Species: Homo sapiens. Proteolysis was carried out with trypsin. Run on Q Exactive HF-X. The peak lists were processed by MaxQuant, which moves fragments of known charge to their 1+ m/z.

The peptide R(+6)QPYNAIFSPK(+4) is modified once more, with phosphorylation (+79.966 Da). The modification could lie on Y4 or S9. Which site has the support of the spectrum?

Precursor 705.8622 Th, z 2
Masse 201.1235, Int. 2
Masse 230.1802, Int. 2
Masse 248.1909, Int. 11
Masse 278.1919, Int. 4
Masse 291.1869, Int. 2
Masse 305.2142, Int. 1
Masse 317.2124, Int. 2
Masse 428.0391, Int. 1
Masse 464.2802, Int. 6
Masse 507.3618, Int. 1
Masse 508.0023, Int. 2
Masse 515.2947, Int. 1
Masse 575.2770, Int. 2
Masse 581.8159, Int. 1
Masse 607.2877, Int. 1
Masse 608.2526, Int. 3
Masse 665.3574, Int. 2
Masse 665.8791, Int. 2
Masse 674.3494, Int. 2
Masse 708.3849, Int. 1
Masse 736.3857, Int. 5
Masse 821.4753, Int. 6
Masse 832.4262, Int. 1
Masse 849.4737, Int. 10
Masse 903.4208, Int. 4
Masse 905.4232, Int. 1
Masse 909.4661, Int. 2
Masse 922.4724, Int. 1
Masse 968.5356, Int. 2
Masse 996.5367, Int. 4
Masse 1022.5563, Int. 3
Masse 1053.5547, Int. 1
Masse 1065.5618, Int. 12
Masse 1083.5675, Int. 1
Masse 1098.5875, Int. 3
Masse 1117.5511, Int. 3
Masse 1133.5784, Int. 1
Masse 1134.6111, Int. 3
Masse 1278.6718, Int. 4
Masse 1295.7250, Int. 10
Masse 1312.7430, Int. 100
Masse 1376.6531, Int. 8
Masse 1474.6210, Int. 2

The modification is on S9: R(+6)QPYNAIFS(ph)PK(+4). A modification at S9 accounts for b(6) at 736.3857, b(7) at 849.4737 and b(8) at 996.5367, whereas one at Y4 does not.

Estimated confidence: 0.99
Fragment assignments: 248.1909 = y(2) | 291.1869 = b(2) | 665.3574 = b(5) | 736.3857 = b(6) | 849.4737 = b(7) | 996.5367 = b(8) | 230.1802 = y(2)-H2O | 317.2124 = y(3)-H3PO4 | 464.2802 = y(4)-H3PO4 | 1022.5563 = y(9)-H3PO4 | 1065.5618 = b(9)-H3PO4 | 581.8159 = b(10)-H3PO4(2+) | 708.3849 = a(6) | 821.4753 = a(7) | 968.5356 = a(8)